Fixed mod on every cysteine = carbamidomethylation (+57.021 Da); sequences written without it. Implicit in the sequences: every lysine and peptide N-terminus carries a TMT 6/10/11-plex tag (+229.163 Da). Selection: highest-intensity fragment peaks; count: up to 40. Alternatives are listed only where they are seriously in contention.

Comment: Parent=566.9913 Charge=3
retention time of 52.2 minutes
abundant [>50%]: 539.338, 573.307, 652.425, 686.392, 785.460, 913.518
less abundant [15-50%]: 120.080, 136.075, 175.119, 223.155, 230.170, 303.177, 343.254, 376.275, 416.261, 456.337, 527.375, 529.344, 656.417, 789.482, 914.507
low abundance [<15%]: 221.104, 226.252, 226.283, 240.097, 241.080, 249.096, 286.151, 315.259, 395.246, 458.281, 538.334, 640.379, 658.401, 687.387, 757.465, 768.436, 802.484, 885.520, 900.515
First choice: LLAEEEQQLLQR
Est. probability: 0.99
PTMs: only the fixed ones
Chemical formula: C71[13C]4H128N19[15N]O24
Calculated mass: 1697.9515 Da
Intensity explained: 41%
Bond coverage: 10 of 11
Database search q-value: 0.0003
Source protein: E3 ubiquitin-protein ligase TRIM11 (TRIM11, Q96F44)
Location: 188-199
Species: Homo sapiens
Measured neutral mass: 1697.952 Da
Residues whose order the peaks leave open: none
Ions assigned:
175.119 → y1
230.170 → tag ion
286.151 → y2-NH3
303.177 → y2
315.259 → a1
343.254 → b1
416.261 → y3
456.337 → b2
527.375 → b3
529.344 → y4
640.379 → y5-NH3
656.417 → b4
757.465 → a5
768.436 → y6-NH3
785.460 → b5
914.507 → b6

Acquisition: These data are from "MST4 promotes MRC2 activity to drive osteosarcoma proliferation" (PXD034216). Derived from Homo sapiens. Recorded for this sample: strain: SaOS-2; material: osteosarcoma cells; tmt mix: MST4 overexpression and empty vector control, three replicates each. The sample was digested using trypsin. Instrument and fragmentation method: Orbitrap Fusion, HCD.